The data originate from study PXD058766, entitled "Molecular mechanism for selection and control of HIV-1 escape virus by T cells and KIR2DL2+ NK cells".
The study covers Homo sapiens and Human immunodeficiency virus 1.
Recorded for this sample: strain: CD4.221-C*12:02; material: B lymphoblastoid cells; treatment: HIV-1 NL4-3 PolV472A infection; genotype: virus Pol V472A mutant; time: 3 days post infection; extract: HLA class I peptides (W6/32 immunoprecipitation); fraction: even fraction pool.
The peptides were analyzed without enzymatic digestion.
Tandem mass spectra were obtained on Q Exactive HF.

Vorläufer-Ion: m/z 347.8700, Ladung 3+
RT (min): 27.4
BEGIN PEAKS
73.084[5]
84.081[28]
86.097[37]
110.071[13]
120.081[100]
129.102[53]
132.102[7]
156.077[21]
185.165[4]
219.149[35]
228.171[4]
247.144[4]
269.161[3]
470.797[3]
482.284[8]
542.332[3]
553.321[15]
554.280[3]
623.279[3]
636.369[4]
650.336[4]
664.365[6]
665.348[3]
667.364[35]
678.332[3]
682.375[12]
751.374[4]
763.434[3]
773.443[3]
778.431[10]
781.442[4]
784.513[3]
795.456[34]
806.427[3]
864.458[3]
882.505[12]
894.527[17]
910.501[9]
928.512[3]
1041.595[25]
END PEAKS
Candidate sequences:
1. FVKNAGRHL | 99%
Mods: none | Molecular formula: C47H76N16O11 | Precursor mass error: +0.2 ppm | Bonds covered: 7 of 8 | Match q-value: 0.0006 | Neutral mass: 1040.588 Da | Order not fixed by the main ion series: G6-R7
Matched peaks:
132.102  y(1)
269.161  y(2)
482.284  y(4)
553.321  y(5)
667.364  y(6)
795.456  y(7)
894.527  y(8)
247.144  b(2)
773.443  b(7)
910.501  b(8)
650.336  y(6)-NH3
778.431  y(7)-NH3
219.149  a(2)
882.505  a(8)
1041.595  parent
228.171  VK internal
84.081  Imm-K-NH3
86.097  Imm-L/I
110.071  Imm-H
120.081  Imm-F